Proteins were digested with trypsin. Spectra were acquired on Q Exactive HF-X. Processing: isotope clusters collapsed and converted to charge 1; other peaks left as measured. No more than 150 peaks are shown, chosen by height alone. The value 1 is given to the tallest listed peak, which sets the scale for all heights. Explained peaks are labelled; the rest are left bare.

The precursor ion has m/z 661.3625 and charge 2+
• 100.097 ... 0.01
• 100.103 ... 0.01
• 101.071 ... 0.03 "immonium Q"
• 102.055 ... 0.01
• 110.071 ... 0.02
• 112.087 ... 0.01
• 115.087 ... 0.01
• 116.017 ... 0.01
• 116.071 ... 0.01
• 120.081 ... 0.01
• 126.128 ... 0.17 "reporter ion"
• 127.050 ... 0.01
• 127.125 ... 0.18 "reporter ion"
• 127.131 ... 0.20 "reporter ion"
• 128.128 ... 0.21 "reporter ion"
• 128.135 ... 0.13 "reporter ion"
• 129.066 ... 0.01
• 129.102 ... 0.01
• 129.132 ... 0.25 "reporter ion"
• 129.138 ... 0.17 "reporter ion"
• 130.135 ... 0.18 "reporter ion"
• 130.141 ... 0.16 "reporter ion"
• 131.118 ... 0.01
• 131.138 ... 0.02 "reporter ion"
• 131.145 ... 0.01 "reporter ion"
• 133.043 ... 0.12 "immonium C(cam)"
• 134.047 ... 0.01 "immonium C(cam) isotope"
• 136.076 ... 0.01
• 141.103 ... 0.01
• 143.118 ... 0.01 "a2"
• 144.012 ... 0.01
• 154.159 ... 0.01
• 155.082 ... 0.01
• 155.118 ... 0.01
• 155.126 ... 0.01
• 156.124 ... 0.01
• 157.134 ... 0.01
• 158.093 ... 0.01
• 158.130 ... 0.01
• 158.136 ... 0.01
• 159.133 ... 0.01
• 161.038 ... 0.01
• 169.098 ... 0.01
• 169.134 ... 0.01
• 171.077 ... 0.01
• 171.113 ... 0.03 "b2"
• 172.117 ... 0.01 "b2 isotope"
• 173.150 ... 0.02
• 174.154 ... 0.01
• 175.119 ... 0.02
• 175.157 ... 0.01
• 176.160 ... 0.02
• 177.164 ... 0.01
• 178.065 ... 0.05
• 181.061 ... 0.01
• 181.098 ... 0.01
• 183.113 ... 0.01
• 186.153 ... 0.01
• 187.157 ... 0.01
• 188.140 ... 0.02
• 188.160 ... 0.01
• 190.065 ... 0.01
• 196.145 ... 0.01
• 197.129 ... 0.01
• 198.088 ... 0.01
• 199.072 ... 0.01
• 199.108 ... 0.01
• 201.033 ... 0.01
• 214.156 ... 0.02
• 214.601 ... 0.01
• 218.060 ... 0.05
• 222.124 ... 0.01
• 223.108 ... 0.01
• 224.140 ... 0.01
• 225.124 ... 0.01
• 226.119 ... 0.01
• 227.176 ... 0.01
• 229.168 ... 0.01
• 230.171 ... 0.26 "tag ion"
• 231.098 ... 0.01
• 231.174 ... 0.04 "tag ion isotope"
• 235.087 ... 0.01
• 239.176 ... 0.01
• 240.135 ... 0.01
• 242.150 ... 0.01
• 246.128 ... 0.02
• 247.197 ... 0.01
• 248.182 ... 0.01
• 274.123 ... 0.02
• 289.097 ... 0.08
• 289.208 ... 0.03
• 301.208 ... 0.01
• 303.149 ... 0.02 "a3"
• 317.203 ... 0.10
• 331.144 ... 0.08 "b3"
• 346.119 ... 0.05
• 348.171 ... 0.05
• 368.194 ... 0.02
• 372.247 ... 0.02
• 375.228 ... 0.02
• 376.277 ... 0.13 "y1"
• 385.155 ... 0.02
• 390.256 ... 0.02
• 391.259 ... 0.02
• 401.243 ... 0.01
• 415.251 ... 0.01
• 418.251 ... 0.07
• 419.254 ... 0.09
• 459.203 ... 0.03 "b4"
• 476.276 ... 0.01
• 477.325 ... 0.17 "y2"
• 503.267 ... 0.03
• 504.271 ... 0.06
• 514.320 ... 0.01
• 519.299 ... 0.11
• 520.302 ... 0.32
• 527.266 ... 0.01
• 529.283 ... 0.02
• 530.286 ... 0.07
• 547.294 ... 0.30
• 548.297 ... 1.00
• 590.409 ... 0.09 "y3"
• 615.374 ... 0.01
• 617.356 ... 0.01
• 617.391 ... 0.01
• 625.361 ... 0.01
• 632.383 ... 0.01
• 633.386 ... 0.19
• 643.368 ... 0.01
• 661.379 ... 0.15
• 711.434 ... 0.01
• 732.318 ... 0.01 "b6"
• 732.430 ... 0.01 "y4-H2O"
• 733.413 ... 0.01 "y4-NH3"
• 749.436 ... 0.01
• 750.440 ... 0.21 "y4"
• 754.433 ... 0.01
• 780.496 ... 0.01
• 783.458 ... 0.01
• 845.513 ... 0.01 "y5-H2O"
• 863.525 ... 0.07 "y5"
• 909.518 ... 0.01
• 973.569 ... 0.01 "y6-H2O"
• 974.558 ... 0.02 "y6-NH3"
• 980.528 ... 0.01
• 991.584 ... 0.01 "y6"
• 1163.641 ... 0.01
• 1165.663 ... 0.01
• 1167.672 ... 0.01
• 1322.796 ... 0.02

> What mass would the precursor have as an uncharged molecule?
Evaluating 2 × (m/z − 1.00728) gives 1320.710 Da.

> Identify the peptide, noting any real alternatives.
LGC(cam)QIC(cam)LTK(tmt), probability 99%

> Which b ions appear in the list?
b2, b3, b4 and b6.

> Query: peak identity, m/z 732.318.
Identity of m/z 732.318: b6 - the first 6 residues (LGCQIC), charge 1+.

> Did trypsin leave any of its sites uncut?
No missed cleavages.